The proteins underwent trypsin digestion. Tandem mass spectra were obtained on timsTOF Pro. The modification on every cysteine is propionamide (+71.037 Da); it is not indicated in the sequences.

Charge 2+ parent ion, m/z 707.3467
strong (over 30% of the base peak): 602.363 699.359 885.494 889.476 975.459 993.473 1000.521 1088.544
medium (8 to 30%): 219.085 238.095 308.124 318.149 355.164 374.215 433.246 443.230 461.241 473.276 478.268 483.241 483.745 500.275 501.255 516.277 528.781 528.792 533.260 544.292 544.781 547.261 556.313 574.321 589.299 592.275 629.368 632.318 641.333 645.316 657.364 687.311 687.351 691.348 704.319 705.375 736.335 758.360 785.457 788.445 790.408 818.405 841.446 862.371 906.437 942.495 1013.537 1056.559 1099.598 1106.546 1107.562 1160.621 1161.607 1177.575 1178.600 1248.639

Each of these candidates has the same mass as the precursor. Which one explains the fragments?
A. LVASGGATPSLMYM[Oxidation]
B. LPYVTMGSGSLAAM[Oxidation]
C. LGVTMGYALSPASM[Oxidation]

Answer: B (LPYVTMGSGSLAAM[Oxidation]). Looking at matched b and y ions, we get 4 for A, 9 for B and 2 for C.

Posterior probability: 98%
Identified fragments: 308.124: y3+; 461.241: internal PYVT; 473.276: b4+; 547.261: y6-H2O+; 556.313: b5-H2O+; 574.321: b5+; 592.275: internal PYVTM; 645.316: y8-CH4SO+; 687.351: b6-H2O+; 705.375: b6+; 906.437: b9+; 975.459: b10-H2O+; 993.473: b10+; 1088.544: b11-H2O+; 1106.546: b11+; 1177.575: b12+; 1248.639: b13+